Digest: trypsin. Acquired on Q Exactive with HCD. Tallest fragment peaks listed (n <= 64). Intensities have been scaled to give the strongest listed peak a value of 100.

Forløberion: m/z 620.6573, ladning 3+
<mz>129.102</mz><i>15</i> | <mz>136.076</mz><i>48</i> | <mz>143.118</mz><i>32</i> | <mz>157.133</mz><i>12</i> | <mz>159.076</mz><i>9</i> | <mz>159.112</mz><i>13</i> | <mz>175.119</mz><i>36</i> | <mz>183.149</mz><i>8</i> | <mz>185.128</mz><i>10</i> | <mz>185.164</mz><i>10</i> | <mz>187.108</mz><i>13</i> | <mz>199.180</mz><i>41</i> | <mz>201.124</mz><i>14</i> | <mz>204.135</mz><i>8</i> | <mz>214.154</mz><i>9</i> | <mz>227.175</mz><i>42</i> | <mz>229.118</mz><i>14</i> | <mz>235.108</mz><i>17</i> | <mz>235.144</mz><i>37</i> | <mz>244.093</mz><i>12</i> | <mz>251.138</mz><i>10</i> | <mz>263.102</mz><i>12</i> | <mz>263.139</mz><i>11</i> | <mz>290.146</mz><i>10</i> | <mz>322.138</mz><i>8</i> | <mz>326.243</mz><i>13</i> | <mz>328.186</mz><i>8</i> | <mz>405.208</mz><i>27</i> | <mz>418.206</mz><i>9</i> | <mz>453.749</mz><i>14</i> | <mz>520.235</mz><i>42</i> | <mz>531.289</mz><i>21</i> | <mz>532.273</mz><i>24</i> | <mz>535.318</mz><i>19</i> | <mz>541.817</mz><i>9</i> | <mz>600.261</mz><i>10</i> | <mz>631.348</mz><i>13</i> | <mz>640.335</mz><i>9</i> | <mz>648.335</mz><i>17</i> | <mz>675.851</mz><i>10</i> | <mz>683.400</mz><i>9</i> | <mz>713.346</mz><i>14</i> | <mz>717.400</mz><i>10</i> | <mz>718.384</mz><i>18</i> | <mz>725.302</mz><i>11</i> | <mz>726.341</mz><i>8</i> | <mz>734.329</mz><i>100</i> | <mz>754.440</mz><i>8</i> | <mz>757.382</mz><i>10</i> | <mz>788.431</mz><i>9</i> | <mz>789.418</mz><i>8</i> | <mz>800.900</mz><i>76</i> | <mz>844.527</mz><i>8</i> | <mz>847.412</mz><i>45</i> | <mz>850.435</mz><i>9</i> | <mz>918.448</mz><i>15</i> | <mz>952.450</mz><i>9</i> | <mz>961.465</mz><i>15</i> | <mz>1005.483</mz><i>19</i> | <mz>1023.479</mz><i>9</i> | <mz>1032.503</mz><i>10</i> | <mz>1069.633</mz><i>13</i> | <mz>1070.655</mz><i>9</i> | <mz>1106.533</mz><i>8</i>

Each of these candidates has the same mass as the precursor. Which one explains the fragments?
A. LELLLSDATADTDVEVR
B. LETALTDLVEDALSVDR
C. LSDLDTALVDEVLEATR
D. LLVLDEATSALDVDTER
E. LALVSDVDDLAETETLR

Option D: LLVLDEATSALDVDTER. Count of matched b and y ions: 3 for A, 2 for B, 2 for C, 12 for D and 2 for E.

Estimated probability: 0.99
Fragment assignments: 175.12 -> y1, 199.18 -> a2, 227.18 -> b2, 326.24 -> b3, 328.19 -> VLD internal, 405.21 -> y3, 520.24 -> y4, 683.40 -> b6, 734.33 -> y6, 754.44 -> b7, 847.41 -> y7, 918.45 -> y8, 1005.48 -> y9, 1106.53 -> y10